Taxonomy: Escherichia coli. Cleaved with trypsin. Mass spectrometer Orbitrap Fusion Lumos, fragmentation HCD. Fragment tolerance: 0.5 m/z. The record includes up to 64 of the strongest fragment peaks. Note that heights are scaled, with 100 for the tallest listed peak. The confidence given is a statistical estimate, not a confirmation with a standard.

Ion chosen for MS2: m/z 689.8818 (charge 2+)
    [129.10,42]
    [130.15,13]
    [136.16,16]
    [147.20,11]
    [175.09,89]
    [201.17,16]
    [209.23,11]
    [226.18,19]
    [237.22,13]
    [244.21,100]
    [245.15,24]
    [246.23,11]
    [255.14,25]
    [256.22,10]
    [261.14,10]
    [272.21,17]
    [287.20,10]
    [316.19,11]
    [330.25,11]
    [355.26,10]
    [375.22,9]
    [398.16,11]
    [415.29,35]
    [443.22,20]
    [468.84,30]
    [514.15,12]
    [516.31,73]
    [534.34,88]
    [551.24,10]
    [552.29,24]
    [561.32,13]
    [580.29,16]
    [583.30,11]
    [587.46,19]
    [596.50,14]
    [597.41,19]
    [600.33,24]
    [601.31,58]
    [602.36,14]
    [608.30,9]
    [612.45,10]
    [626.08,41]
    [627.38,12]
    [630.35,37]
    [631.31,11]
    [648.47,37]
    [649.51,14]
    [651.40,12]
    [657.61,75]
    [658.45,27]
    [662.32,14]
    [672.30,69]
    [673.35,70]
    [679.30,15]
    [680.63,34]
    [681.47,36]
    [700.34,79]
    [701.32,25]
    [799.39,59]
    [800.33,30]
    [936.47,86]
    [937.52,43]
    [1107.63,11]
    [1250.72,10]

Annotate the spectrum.
175.09  y(1)+ +R
272.21  y(2)+ +P
514.15  y(4)+ +NQ
601.31  y(5)+ +S
700.34  y(6)+ +V
799.39  y(7)+ +V
936.47  y(8)+ +H
468.84  y(8)++
597.41  y(11)++ +SGI
1250.72  y(12)+ +G
626.08  y(12)++
330.25  b(4)+
443.22  b(5)+ +I
580.29  b(6)+ +H
679.30  b(7)+ +V
1107.63  b(11)+
583.30  y(5)-H2O+
662.32  b(7)-NH3+
552.29  a(6)+
651.40  a(7)+
255.14  b(3)-H2O+ or y(2)-NH3+
680.63  precursor-H2O++
602.36  y(5)+ M+1
701.32  y(6)+ M+1
800.33  y(7)+ M+1
937.52  y(8)+ M+1

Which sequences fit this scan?
1) KGSGIHVVSNQPR: 99%